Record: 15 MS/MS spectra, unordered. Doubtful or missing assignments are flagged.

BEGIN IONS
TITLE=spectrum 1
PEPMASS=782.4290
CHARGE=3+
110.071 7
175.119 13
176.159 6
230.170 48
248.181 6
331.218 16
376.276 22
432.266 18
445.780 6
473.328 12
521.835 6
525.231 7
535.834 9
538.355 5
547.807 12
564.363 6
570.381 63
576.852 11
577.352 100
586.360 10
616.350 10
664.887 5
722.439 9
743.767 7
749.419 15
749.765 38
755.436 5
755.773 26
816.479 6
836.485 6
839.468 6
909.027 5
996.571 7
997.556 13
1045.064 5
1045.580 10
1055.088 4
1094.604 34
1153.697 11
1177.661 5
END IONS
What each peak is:
| m/z | ion |
|---|---|
| 230.170 | intact tag |
| 331.218 | b_1 |
| 376.276 | y_1 |
| 432.266 | b_2 |
| 473.328 | y_2 |
| 525.231 | int PPGSGE |
| 535.834 | b_6++ |
| 547.807 | y_9++ |
| 570.381 | y_3 |
| 577.352 | b_7-H3PO4++ |
| 616.350 | b_4 |
| 749.765 | precursor-H3PO4+++ |
| 816.479 | y_12-H3PO4++ |
| 839.468 | b_13-H3PO4++ |
| 997.556 | y_8 |
| 1094.604 | y_9 |
| 1153.697 | b_7-H3PO4 |
Peptide: (+229.16)-TTPSPK(+229.16)T(+79.97)PPGSGEPPK(+229.16), 99%
Modifications: a TMT 6/10/11-plex tag on the N-terminus, a TMT 6/10/11-plex tag on K6, phosphorylation on T7 and a TMT 6/10/11-plex tag on K16
Theoretical neutral mass: 2344.2648 Da
Matched intensity: 70%
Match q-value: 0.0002
Order not fixed by the main ion series: P3-S4, P5-K6, P9-E13

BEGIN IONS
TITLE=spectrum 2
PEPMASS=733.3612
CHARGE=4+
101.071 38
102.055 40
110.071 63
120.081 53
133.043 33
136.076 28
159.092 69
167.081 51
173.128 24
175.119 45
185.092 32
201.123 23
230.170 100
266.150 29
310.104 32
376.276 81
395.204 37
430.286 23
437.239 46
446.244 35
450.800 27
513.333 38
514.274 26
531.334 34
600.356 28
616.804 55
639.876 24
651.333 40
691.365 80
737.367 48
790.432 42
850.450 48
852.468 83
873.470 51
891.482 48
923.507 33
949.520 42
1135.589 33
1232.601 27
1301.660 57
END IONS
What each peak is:
| m/z | ion |
|---|---|
| 101.071 | imm(Q) |
| 102.055 | imm(E) |
| 110.071 | imm(H) |
| 133.043 | imm(C(cam)) |
| 175.119 | y_1 |
| 230.170 | intact tag |
| 430.286 | b_2 |
| 514.274 | y_4 |
| 531.334 | b_3 |
| 651.333 | y_12-H3PO4++ |
| 691.365 | b_4 |
| 790.432 | b_5 |
| 852.468 | y_7 |
| 873.470 | b_6-H2O |
| 891.482 | b_6 |
| 923.507 | y_8 |
| 1135.589 | y_10 |
| 1301.660 | y_12-H3PO4 |
Peptide: (+229.16)-TVTC(+57.02)VTVEEPSVPS(+79.97)PDAPQITTHR, 90%
Modifications: a TMT 6/10/11-plex tag on the N-terminus, carbamidomethylation on C4 and phosphorylation on S14
Theoretical neutral mass: 2929.4095 Da
Matched intensity: 50%
Order not fixed by the main ion series: T1-V2, V7-S14, P15-D16, P18-I20, T21-H23

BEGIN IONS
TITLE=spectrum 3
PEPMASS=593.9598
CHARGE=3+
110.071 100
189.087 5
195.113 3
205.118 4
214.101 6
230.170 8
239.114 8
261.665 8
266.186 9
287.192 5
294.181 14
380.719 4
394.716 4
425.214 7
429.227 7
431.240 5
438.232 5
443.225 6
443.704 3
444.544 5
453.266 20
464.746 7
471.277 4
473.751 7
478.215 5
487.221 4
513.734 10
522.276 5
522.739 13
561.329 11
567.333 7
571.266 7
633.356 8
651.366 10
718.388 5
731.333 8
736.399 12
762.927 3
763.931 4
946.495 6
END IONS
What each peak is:
| m/z | ion |
|---|---|
| 110.071 | imm(H) |
| 189.087 | int TS |
| 195.113 | int PP |
| 205.118 | y_2 |
| 230.170 | intact tag |
| 239.114 | int TH |
| 287.192 | b_1 |
| 294.181 | int PPV |
| 394.716 | b_6-H3PO4++ |
| 425.214 | y_4-H2O |
| 431.240 | int PPVH |
| 438.232 | b_7-H3PO4++ |
| 443.225 | y_4 |
| 443.704 | b_6++ |
| 453.266 | b_3-H3PO4 |
| 473.751 | b_8-H3PO4++ |
| 478.215 | b_7-H2O++ |
| 487.221 | b_7++ |
| 513.734 | b_8-H2O++ |
| 522.276 | b_9-H3PO4++ |
| 522.739 | b_8++ |
| 571.266 | b_9++ |
| 651.366 | b_5-H3PO4 |
| 718.388 | y_7-H2O |
| 731.333 | b_5-H2O |
| 736.399 | y_7 |
| 946.495 | b_8-H3PO4 |
Peptide: (+229.16)-GPS(+79.97)PTHSAPPVHTSV, 80%; alternatively (+229.16)-GPSPT(+79.97)HSAPPVHTSV, 15%

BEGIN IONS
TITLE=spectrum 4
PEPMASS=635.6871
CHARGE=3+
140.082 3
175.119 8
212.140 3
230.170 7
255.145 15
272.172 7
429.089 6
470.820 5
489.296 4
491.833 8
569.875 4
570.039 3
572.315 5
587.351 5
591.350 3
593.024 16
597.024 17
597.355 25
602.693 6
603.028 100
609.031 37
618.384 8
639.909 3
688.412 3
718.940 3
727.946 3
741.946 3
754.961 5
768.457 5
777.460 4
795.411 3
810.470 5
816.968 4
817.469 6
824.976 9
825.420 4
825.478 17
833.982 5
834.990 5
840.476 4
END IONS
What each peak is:
| m/z | ion |
|---|---|
| 175.119 | y_1 |
| 230.170 | intact tag |
| 255.145 | y_2-NH3 |
| 272.172 | y_2 |
| 491.833 | b_5++ |
| 572.315 | y_6 |
| 603.028 | precursor-H3PO4+++ |
| 618.384 | b_8-H3PO4++ |
| 768.457 | b_12-H3PO4++ |
| 816.968 | b_13-H3PO4++ |
| 817.469 | b_13-H3PO4++ isotope |
| 825.420 | y_9-H3PO4 |
Peptide: (+229.16)-K(+229.16)APARPSS(+79.97)ASAAPR, 65%; alternatively (+229.16)-K(+229.16)APARPS(+79.97)SASAAPR, 25%

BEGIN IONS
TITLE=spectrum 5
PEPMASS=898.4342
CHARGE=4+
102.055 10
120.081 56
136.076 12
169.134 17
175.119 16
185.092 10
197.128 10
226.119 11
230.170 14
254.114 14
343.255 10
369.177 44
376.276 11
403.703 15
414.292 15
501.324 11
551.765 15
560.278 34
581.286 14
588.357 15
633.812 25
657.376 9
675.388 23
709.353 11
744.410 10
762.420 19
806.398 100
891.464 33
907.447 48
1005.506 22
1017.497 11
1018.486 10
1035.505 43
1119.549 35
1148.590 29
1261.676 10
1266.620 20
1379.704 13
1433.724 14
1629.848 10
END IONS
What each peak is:
| m/z | ion |
|---|---|
| 102.055 | imm(E) |
| 120.081 | imm(F) |
| 169.134 | int PV-CO |
| 175.119 | y_1 |
| 185.092 | int PS |
| 197.128 | int PV |
| 226.119 | int PQ |
| 230.170 | intact tag |
| 343.255 | b_1 |
| 369.177 | int PSSP |
| 403.703 | y_6++ |
| 414.292 | b_2 |
| 501.324 | b_3 |
| 581.286 | y_4 |
| 588.357 | b_4 |
| 657.376 | b_5-H2O |
| 675.388 | b_5 |
| 744.410 | b_6-H2O |
| 762.420 | b_6 |
| 806.398 | y_6 |
| 891.464 | b_7 |
| 907.447 | y_7 |
| 1005.506 | b_8 |
| 1017.497 | y_8-H2O |
| 1018.486 | y_8-NH3 |
| 1035.505 | y_8 |
| 1119.549 | b_9 |
| 1148.590 | y_9 |
| 1261.676 | y_10 |
| 1266.620 | b_10 |
| 1379.704 | b_11 |
| 1433.724 | y_12 |
| 1629.848 | y_14 |
Peptide: (+229.16)-IASSSSENNFLSGS(+79.97)PSSPVGDILQTPQFQMR, 45%; alternatively (+229.16)-IASSSSENNFLSGSPSS(+79.97)PVGDILQTPQFQMR, 40%; alternatively (+229.16)-IASSSSENNFLSGSPS(+79.97)SPVGDILQTPQFQMR, 10%

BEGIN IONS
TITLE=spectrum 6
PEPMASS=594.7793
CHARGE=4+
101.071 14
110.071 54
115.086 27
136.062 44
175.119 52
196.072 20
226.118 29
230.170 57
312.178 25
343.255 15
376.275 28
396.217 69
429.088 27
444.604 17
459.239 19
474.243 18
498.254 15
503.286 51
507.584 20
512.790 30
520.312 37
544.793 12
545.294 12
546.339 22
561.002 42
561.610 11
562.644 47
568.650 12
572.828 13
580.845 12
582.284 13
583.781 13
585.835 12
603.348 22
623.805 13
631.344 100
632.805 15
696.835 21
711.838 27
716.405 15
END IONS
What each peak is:
| m/z | ion |
|---|---|
| 101.071 | imm(Q) |
| 110.071 | imm(H) |
| 175.119 | y_1 |
| 226.118 | int QP |
| 230.170 | intact tag |
| 312.178 | y_2 |
| 343.255 | b_1 |
| 396.217 | y_6++ |
| 474.243 | y_8-H3PO4++ |
| 503.286 | b_2 |
| 582.284 | y_10-H3PO4++ |
| 603.348 | a_3 |
| 631.344 | b_3 |
| 632.805 | y_11-H3PO4++ |
| 711.838 | y_13-H3PO4++ |
Peptide: (+229.16)-LC(+57.02)QPQSATTDSS(+79.97)PPREHR, 80%; alternatively (+229.16)-LC(+57.02)QPQSATTDS(+79.97)SPPREHR, 20%

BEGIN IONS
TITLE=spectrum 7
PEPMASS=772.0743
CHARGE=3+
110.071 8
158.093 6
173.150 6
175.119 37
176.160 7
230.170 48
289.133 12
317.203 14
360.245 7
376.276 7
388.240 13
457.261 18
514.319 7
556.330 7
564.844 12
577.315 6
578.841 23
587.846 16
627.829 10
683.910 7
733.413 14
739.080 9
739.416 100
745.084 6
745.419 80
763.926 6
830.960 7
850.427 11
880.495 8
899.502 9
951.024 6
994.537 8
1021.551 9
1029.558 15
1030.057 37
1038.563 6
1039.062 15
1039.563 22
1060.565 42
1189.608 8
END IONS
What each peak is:
| m/z | ion |
|---|---|
| 158.093 | y_1-NH3 |
| 175.119 | y_1 |
| 230.170 | intact tag |
| 289.133 | y_2-NH3 |
| 317.203 | b_1 |
| 360.245 | a_2 |
| 388.240 | b_2 |
| 457.261 | b_3-H3PO4 |
| 514.319 | b_6-H3PO4++ |
| 556.330 | b_4-H3PO4 |
| 577.315 | y_5 |
| 578.841 | b_7-H3PO4++ |
| 627.829 | b_7++ |
| 683.910 | b_9-H3PO4++ |
| 739.416 | precursor-H3PO4+++ |
| 763.926 | b_10-H3PO4++ |
| 830.960 | y_12++ |
| 850.427 | y_7 |
| 880.495 | y_13++ |
| 899.502 | b_13-H3PO4++ |
| 1060.565 | y_9 |
| 1189.608 | y_10 |
Peptide: (+229.16)-SAS(+79.97)VNK(+229.16)EPIC(+57.02)LTGIMR, 99%
Modifications: a TMT 6/10/11-plex tag on the N-terminus, phosphorylation on S3, a TMT 6/10/11-plex tag on K6 and carbamidomethylation on C10
Theoretical neutral mass: 2313.1992 Da
Matched intensity: 59%
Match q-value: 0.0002
Order not fixed by the main ion series: N5-K6, P8-I9, C10-L11, T12-M15

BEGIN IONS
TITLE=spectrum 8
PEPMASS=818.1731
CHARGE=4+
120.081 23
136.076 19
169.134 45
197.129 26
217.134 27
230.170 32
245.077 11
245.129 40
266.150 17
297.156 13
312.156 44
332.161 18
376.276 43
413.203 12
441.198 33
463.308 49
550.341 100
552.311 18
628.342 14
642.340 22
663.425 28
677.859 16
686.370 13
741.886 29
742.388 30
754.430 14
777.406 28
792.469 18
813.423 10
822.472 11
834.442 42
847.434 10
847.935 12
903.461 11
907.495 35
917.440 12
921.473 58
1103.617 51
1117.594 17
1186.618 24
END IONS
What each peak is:
| m/z | ion |
|---|---|
| 120.081 | imm(F) |
| 169.134 | int PV-CO |
| 197.129 | int PV |
| 217.134 | int PF-CO |
| 230.170 | intact tag |
| 245.077 | int DE |
| 245.129 | int PF |
| 297.156 | int PAQ |
| 312.156 | int PVD |
| 332.161 | int SPF |
| 376.276 | y_1 |
| 441.198 | int PVDE |
| 463.308 | y_2 |
| 550.341 | y_3 |
| 552.311 | y_8++ |
| 663.425 | y_4 |
| 792.469 | y_5 |
| 834.442 | b_6 |
| 903.461 | b_7-H2O |
| 907.495 | y_6 |
| 921.473 | b_7 |
| 1103.617 | y_8 |
| 1117.594 | b_9 |
| 1186.618 | b_10-H3PO4 |
Peptide: (+229.16)-VSTTTDSPVS(+79.97)PAQAASPFIPVDELSSK(+229.16), 90%
Modifications: a TMT 6/10/11-plex tag on the N-terminus, phosphorylation on S10 and a TMT 6/10/11-plex tag on K27
Theoretical neutral mass: 3268.6522 Da
Matched intensity: 75%
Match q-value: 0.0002
Order not fixed by the main ion series: V1-D6, P8-V9, S10-I19, P20-V21

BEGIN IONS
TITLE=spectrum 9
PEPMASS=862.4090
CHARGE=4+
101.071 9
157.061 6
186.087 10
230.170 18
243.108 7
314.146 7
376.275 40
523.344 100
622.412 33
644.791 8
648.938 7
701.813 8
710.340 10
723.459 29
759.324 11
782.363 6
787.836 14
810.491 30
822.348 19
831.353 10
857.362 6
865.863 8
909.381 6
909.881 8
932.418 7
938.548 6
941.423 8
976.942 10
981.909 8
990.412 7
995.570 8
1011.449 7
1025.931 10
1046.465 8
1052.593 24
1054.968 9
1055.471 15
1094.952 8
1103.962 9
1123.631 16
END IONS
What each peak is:
| m/z | ion |
|---|---|
| 101.071 | imm(Q) |
| 186.087 | int GQ |
| 230.170 | intact tag |
| 243.108 | int GGQ |
| 314.146 | int AGGQ |
| 376.275 | y_1 |
| 523.344 | y_2 |
| 622.412 | y_3 |
| 644.791 | b_8++ |
| 701.813 | b_9++ |
| 710.340 | b_10-H3PO4++ |
| 723.459 | y_4 |
| 759.324 | b_10++ |
| 782.363 | b_12-H3PO4++ |
| 787.836 | b_11++ |
| 810.491 | y_5 |
| 822.348 | b_12-H2O++ |
| 831.353 | b_12++ |
| 865.863 | b_13-H2O++ |
| 909.381 | b_14-H2O++ |
| 909.881 | b_14-H2O++ isotope |
| 938.548 | y_6 |
| 941.423 | b_16-H3PO4++ |
| 976.942 | b_17-H3PO4++ |
| 990.412 | b_16++ |
| 995.570 | y_7 |
| 1025.931 | b_17++ |
| 1052.593 | y_8 |
| 1103.962 | b_19-H2O++ |
| 1123.631 | y_9 |
Peptide: (+229.16)-LTRYS(+79.97)QDDNDGSSSSGASSVAGGQSTVFK(+229.16), 70%; alternatively (+229.16)-LT(+79.97)RYSQDDNDGSSSSGASSVAGGQSTVFK(+229.16), 25%

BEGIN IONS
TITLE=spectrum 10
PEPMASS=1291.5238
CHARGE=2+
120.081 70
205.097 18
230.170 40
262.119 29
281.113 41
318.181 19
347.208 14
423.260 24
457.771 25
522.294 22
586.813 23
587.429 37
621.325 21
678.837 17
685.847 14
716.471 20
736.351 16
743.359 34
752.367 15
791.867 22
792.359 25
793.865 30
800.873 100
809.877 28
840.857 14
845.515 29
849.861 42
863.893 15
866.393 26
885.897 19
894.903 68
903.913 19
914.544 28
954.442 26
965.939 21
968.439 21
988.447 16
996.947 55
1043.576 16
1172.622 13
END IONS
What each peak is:
| m/z | ion |
|---|---|
| 120.081 | imm(F) |
| 230.170 | intact tag |
| 281.113 | y_2 |
| 318.181 | int FGL |
| 587.429 | b_1 |
| 716.471 | b_2 |
| 752.367 | b_9-H3PO4++ |
| 792.359 | b_9-H2O++ |
| 809.877 | b_10-H3PO4++ |
| 845.515 | b_3 |
| 849.861 | b_10-H2O++ |
| 914.544 | b_4-H3PO4 |
| 1043.576 | b_5-H3PO4 |
| 1172.622 | b_6-H3PO4 |
Peptide: (+229.16)-K(+229.16)EES(+79.97)EESEDDTS(+79.97)FGLFD, 60%; alternatively (+229.16)-K(+229.16)EES(+79.97)EESEDDT(+79.97)SFGLFD, 25%; alternatively (+229.16)-K(+229.16)EES(+79.97)EES(+79.97)EDDTSFGLFD, 10%

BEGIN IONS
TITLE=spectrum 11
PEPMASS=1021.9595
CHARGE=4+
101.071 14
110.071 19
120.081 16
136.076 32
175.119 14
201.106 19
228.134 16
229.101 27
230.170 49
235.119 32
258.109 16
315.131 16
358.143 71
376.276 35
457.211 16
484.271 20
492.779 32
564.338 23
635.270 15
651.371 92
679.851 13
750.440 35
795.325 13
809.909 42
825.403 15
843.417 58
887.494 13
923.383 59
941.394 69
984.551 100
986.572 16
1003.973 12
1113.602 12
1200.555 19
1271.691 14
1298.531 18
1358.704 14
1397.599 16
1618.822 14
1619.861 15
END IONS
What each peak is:
| m/z | ion |
|---|---|
| 101.071 | imm(Q) |
| 110.071 | imm(H) |
| 120.081 | imm(F) |
| 136.076 | imm(Y) |
| 201.106 | int PM-CO |
| 228.134 | int VQ |
| 229.101 | int PM |
| 230.170 | intact tag |
| 235.119 | int PH |
| 258.109 | int QE |
| 315.131 | int QEG |
| 358.143 | int PME |
| 376.276 | y_1 |
| 457.211 | int PMEV |
| 484.271 | b_3-H3PO4 |
| 492.779 | y_7++ |
| 564.338 | y_3 |
| 635.270 | int PYSSAE |
| 651.371 | y_4 |
| 679.851 | y_11++ |
| 750.440 | y_5 |
| 795.325 | b_6-H2O |
| 809.909 | y_13++ |
| 843.417 | b_7-H3PO4 |
| 887.494 | y_6 |
| 923.383 | b_7-H2O |
| 941.394 | b_7 |
| 984.551 | y_7 |
| 1003.973 | y_17++ |
| 1113.602 | y_8 |
| 1200.555 | b_10-H3PO4 |
| 1298.531 | b_10 |
| 1358.704 | y_11 |
| 1397.599 | b_11 |
| 1618.822 | y_13 |
Peptide: (+229.16)-QGS(+79.97)GSSQPMEVQEGYGFGTDDPYSSAEPHVSGMK(+229.16), 75%; alternatively (+229.16)-QGSGS(+79.97)SQPMEVQEGYGFGTDDPYSSAEPHVSGMK(+229.16), 10%

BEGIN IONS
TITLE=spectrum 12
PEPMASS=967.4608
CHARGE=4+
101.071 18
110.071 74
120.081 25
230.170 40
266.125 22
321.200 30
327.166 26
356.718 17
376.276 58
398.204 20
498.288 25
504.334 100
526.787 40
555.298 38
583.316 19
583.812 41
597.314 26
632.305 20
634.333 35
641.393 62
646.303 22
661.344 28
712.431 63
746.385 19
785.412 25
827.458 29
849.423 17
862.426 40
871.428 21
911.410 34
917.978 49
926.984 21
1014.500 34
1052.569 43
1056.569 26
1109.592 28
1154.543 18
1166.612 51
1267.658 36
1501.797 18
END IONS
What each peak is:
| m/z | ion |
|---|---|
| 101.071 | imm(Q) |
| 110.071 | imm(H) |
| 120.081 | imm(F) |
| 230.170 | intact tag |
| 266.125 | int HQ |
| 321.200 | y_3++ |
| 327.166 | int PTQ |
| 356.718 | y_4++ |
| 376.276 | y_1 |
| 398.204 | int PTQA |
| 504.334 | y_2 |
| 526.787 | y_7++ |
| 555.298 | y_8++ |
| 583.812 | y_9++ |
| 597.314 | b_9-H3PO4++ |
| 634.333 | y_10++ |
| 641.393 | y_3 |
| 646.303 | b_9++ |
| 661.344 | b_10-H3PO4++ |
| 712.431 | y_4 |
| 785.412 | b_5-H2O |
| 827.458 | y_5 |
| 871.428 | b_14-H3PO4++ |
| 911.410 | b_14-H2O++ |
| 1014.500 | y_17++ |
| 1052.569 | y_7 |
| 1056.569 | b_8-H3PO4 |
| 1109.592 | y_8 |
| 1154.543 | b_8 |
| 1166.612 | y_9 |
| 1267.658 | y_10 |
Peptide: (+229.16)-RTNSDS(+79.97)ALHQSTMTPTQAESFTGGPQDAHQK(+229.16), 45%; alternatively (+229.16)-RTNS(+79.97)DSALHQSTMTPTQAESFTGGPQDAHQK(+229.16), 30%; alternatively (+229.16)-RT(+79.97)NSDSALHQSTMTPTQAESFTGGPQDAHQK(+229.16), 15%

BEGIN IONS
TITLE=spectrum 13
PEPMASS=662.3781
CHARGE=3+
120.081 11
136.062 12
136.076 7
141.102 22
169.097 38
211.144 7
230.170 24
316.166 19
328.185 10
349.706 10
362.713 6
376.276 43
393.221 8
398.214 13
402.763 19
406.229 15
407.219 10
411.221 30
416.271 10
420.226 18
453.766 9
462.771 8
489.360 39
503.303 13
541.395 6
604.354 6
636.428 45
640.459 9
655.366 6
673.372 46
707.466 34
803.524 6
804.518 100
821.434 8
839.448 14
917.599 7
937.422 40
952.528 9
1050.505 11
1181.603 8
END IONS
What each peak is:
| m/z | ion |
|---|---|
| 120.081 | imm(F) |
| 141.102 | int PA-CO |
| 169.097 | int PA |
| 211.144 | int LP |
| 230.170 | intact tag |
| 316.166 | int PAF |
| 376.276 | y_1 |
| 402.763 | y_5++ |
| 416.271 | b_2 |
| 489.360 | y_2 |
| 503.303 | b_3 |
| 604.354 | b_4 |
| 636.428 | y_3 |
| 673.372 | b_5-H3PO4 |
| 707.466 | y_4 |
| 804.518 | y_5 |
| 917.599 | y_6 |
| 937.422 | b_7-H2O |
| 1050.505 | b_8-H2O |
| 1181.603 | b_9 |
Peptide: (+229.16)-SVSTS(+79.97)PSILPAFLK(+229.16), 98%
Modifications: a TMT 6/10/11-plex tag on the N-terminus, phosphorylation on S5 and a TMT 6/10/11-plex tag on K14
Theoretical neutral mass: 1984.1052 Da
Matched intensity: 72%
Order not fixed by the main ion series: S1-V2, S5-I8

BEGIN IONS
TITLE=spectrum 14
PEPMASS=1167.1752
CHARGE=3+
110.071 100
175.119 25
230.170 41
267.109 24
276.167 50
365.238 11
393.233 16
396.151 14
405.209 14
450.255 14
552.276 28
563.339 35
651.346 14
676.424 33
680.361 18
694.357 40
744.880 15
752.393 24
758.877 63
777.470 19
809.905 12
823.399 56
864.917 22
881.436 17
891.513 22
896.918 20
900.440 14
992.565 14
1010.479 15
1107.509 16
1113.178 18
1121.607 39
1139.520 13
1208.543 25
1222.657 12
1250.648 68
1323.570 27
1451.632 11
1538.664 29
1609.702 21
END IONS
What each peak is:
| m/z | ion |
|---|---|
| 110.071 | imm(H) |
| 175.119 | y_1 |
| 230.170 | intact tag |
| 267.109 | int EH |
| 276.167 | y_2 |
| 365.238 | a_1 |
| 393.233 | b_1 |
| 396.151 | int EEH |
| 405.209 | y_3 |
| 450.255 | b_2 |
| 552.276 | y_4 |
| 563.339 | b_3 |
| 651.346 | y_5 |
| 676.424 | b_4 |
| 694.357 | b_10++ |
| 752.393 | y_6 |
| 758.877 | b_11++ |
| 777.470 | b_5 |
| 823.399 | b_12++ |
| 881.436 | y_7 |
| 891.513 | b_6 |
| 896.918 | b_13++ |
| 992.565 | b_7 |
| 1010.479 | y_8 |
| 1121.607 | b_8 |
| 1139.520 | y_9 |
| 1208.543 | y_10-H3PO4 |
| 1222.657 | a_9 |
| 1250.648 | b_9 |
| 1323.570 | y_11-H3PO4 |
| 1451.632 | y_12-H3PO4 |
| 1538.664 | y_13-H3PO4 |
| 1609.702 | y_14-H3PO4 |
Peptide: (+229.16)-YGLLTNTEEHEEM(+15.99)ASQDS(+79.97)EEETVFETR, 99%
Modifications: a TMT 6/10/11-plex tag on the N-terminus, oxidation on M13 and phosphorylation on S18
Theoretical neutral mass: 3498.4861 Da
Matched intensity: 89%
Order not fixed by the main ion series: A14-S18

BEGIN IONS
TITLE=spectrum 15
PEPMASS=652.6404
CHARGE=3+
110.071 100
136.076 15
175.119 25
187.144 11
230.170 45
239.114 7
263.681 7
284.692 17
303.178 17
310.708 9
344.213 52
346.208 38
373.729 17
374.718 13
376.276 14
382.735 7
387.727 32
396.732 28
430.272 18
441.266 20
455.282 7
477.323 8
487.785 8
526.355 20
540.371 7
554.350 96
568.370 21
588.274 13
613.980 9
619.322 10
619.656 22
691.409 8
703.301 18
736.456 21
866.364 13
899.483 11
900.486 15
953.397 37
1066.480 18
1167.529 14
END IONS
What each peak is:
| m/z | ion |
|---|---|
| 110.071 | imm(H) |
| 136.076 | imm(Y) |
| 175.119 | y_1 |
| 230.170 | intact tag |
| 239.114 | int HT |
| 303.178 | y_2 |
| 344.213 | b_1 |
| 346.208 | b_4++ |
| 387.727 | b_5-H2O++ |
| 396.732 | b_5++ |
| 441.266 | b_2 |
| 487.785 | b_7-H2O++ |
| 526.355 | a_3 |
| 554.350 | b_3 |
| 588.274 | y_5-H3PO4 |
| 691.409 | b_4 |
| 703.301 | y_6-H3PO4 |
| 866.364 | y_7-H3PO4 |
| 953.397 | y_8-H3PO4 |
| 1066.480 | y_9-H3PO4 |
| 1167.529 | y_10-H3PO4 |
Peptide: (+229.16)-NPLHTLSYDSS(+79.97)EQR, 60%; alternatively (+229.16)-NPLHTLSYDS(+79.97)SEQR, 40%

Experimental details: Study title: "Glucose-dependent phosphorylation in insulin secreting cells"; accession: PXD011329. Sample species: Rattus norvegicus. RIPA lysis, TCEP reduction, iodoacetamide alkylation, methanol/chloroform precipitation, trypsin/LysC digestion, TMT10plex labelling and pooling, TiO2 phosphopeptide enrichment; nano RP-LC MS/MS on an LTQ Orbitrap Elite with C18 PepMap columns. Digest: trypsin. Spectra from LTQ Orbitrap Elite.